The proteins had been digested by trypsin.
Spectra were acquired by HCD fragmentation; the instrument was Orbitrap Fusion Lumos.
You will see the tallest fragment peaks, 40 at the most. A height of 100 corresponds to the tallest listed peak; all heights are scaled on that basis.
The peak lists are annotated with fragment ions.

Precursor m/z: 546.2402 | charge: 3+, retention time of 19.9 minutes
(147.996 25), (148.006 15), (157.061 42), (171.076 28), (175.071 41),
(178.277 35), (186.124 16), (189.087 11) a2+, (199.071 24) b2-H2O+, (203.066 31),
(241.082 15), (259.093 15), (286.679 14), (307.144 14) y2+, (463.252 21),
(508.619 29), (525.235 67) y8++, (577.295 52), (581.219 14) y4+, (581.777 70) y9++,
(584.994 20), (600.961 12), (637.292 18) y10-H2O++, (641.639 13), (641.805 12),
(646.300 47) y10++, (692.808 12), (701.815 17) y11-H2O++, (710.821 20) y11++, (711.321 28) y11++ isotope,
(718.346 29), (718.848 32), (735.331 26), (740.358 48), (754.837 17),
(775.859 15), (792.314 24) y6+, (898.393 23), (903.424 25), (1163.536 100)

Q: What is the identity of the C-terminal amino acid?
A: Lysine, i.e. K.

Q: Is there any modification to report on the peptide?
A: Yes. Modification(s): carbamidomethylation on C10 and carbamidomethylation on C12.

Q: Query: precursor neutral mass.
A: 1635.699 Da = 3 × (m/z − 1.00728).

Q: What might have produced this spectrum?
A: ESEEIRTPNC[+57.0215]NC[+57.0215]K (0.99)
Further peaks fit a co-eluting peptide: SDSGKPYYYNSQTK, 3+, precursor 546.59. Ions: b2+ 203.066, y4+ 463.252, y5+ 577.295, b7+ 735.331, y6+ 740.358, b8+ 898.393, y7+ 903.424, y9+ 1163.536